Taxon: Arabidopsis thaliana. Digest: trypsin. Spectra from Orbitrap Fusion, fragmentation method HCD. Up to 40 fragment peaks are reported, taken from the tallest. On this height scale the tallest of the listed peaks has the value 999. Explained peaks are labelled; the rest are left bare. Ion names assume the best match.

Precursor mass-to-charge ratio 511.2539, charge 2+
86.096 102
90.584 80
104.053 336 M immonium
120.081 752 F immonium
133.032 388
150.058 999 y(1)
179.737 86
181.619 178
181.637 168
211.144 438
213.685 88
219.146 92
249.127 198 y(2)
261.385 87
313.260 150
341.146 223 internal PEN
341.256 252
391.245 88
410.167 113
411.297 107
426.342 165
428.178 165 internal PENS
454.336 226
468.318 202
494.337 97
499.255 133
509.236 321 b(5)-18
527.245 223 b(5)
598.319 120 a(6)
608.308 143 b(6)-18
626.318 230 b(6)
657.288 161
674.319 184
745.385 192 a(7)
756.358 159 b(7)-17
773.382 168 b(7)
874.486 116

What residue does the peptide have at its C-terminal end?
M, methionine.

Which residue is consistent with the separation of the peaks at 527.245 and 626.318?
Between the peaks lies a gap of 99.073, matching valine (V), for which the residue mass is 99.068.

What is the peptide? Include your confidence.
VPENSVFVM
Estimated confidence: 98%

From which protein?
Chloroplast processing peptidase (PLSP1, Q8H0W1), residues 234 to 242; number of other genes with the same peptide: 4.

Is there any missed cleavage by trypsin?
None were missed.

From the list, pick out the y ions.
y1 and y2.